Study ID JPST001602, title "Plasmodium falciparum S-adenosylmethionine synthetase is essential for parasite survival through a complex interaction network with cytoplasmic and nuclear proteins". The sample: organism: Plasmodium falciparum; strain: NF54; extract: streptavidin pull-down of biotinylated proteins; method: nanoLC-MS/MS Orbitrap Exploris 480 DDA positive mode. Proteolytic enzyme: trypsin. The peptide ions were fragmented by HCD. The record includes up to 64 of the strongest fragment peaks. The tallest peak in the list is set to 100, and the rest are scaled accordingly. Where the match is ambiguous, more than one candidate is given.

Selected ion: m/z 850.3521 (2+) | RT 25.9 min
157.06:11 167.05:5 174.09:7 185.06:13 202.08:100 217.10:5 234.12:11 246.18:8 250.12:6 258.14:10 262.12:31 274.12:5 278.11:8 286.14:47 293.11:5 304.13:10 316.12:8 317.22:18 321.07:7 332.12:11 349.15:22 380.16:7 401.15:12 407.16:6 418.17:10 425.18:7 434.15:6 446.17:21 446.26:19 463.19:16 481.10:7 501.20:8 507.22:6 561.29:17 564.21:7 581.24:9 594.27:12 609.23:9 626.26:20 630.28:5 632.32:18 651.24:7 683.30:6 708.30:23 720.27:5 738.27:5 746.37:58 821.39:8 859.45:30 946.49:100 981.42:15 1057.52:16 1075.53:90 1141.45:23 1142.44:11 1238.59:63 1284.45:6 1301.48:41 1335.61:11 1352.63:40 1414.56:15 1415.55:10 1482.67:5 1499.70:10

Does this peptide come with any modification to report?
Yes: carbamidomethylation on C5, carbamidomethylation on C6 and carbamidomethylation on C7.

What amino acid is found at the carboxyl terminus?
K, lysine.

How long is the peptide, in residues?
Peptide length = 14 residues.

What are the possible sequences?
DGIIC[Carbamidomethyl]C[Carbamidomethyl]C[Carbamidomethyl]INSNMDK
Match probability: 99%
Alternative assignments: none

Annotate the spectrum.
- 507.22: y4
- 708.30: y6
- 821.39: y7
- 981.42: y8
- 1141.45: y9
- 1301.48: y10
- 651.24: y10++
- 1414.56: y11
- 286.14: b3
- 1284.45: y10-NH3
- 258.14: a3
Another precursor seems to contribute: SNFNYESINADEAVK [z=2] - b2 202.08, y2 246.18, y3 317.22, b3 349.15, y4 446.26, b4 463.19, y5 561.29, b5 626.26, y6 632.32, y7 746.37, y8 859.45, y9 946.49, y10 1075.53, y11 1238.59, y12 1352.63, y13 1499.70